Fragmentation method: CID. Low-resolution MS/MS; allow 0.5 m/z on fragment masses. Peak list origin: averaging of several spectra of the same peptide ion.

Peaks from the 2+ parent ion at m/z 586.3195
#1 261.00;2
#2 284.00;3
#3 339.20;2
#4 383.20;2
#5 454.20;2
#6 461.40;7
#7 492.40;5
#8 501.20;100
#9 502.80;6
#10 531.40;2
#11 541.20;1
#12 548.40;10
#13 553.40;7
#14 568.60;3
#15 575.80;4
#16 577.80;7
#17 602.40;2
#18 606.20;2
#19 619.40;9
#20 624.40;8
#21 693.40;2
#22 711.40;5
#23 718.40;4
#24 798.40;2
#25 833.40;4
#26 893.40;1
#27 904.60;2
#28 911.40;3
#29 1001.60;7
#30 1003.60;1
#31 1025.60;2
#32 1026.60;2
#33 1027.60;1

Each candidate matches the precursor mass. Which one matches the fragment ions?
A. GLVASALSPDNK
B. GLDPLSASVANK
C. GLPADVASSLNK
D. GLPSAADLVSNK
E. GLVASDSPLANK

Choice C (GLPADVASSLNK).

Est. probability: 99%
Interpreted peaks: {"y2": 261.00, "b5": 454.20, "y4": 461.40, "y10-H2O++": 492.40, "y10++": 501.20, "y5": 548.40, "b6": 553.40, "y6-NH3": 602.40, "y6": 619.40, "b7": 624.40, "b8-H2O": 693.40, "b8": 711.40, "y7": 718.40, "b9": 798.40, "y8": 833.40, "b10": 911.40, "y10": 1001.60, "b11": 1025.60, "b11 isotope": 1026.60}